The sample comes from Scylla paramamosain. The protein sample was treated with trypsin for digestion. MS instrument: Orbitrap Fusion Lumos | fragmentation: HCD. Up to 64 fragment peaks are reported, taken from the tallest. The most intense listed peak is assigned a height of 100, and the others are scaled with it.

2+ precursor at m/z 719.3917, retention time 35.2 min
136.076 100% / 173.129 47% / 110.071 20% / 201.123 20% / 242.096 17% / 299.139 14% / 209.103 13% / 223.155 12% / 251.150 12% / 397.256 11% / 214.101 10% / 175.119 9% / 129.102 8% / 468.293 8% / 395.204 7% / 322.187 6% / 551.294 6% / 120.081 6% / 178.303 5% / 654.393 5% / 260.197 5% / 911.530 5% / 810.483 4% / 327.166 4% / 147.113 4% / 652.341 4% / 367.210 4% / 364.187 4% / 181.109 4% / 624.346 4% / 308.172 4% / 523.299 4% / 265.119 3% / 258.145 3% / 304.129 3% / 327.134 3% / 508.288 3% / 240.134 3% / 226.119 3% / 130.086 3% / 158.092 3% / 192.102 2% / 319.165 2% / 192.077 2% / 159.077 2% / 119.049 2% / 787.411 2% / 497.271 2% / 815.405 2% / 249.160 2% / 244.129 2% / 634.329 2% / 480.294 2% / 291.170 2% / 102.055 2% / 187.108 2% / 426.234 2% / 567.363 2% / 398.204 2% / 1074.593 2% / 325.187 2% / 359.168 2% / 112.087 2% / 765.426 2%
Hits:
* SLYYTGVSVAHIK	99%
Modified residues: none
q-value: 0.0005
Protein match: protein-glutamine gamma-glutamyltransferase (O3P69_015979, A0AAW0T978)
Species: Scylla paramamosain
Residues the ladder does not order: S1-L2, G6-V7
Annotation: immonium H at 110.071 | y1-H2O at 129.102 | y1-NH3 at 130.086 | immonium Y at 136.076 | y1 at 147.113 | internal TG at 159.077 | a2 at 173.129 | internal AH-CO at 181.109 | internal VS at 187.108 | b2 at 201.123 | internal AH at 209.103 | internal HI-CO at 223.155 | internal GVS-H2O at 226.119 | internal TGV-H2O at 240.134 | internal GVS at 244.129 | internal HI at 251.150 | internal TGV at 258.145 | y2 at 260.197 | internal YT at 265.119 | internal YY-CO at 299.139 | internal VAH at 308.172 | internal AHI at 322.187 | internal YY at 327.134 | b3 at 364.187 | internal SVAH at 395.204 | y3 at 397.256 | y4 at 468.293 | y5 at 567.363 | y6 at 654.393 | y8 at 810.483 | y9 at 911.530 | y10 at 1074.593